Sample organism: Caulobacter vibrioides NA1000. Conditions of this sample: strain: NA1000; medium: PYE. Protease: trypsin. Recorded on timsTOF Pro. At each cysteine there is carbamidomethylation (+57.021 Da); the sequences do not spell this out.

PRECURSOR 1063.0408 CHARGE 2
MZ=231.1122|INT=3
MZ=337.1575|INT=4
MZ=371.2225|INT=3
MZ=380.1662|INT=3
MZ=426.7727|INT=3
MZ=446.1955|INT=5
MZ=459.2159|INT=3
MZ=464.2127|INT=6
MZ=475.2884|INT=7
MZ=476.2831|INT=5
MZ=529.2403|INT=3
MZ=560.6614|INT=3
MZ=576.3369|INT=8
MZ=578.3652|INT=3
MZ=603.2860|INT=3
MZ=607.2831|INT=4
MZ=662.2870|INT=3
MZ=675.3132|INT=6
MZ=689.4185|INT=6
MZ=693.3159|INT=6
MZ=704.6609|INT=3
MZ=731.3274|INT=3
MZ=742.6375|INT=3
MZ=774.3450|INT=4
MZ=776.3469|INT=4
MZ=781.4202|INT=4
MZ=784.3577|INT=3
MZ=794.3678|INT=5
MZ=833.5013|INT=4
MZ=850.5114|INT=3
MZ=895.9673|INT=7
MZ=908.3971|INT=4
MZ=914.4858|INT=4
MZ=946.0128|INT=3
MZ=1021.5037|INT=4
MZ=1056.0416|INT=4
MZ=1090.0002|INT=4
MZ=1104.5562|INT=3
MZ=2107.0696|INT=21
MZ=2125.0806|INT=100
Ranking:
* YATQTQTGGLSDAAALTNTLK - strong, 90%
Formula: C90H149N25O34 | Calculated mass: 2124.0699 Da | Protein match: S-layer protein (rsaA, P35828) | Protein positions: 32-52 | Taxon: Caulobacter vibrioides | Cleavage: one end was not made by the enzyme
Matched peaks: 475.2884 [y4], 576.3369 [y5 +T], 689.4185 [y6 +L], 464.2127 [b4], 693.3159 [b6 +TQ], 794.3678 [b7 +T], 908.3971 [b9 +GG], 1021.5037 [b10 +L], 446.1955 [b4-H2O], 675.3132 [b6-H2O], 776.3469 [b7-H2O], 2125.0806 [p], 459.2159 [int TQTQ]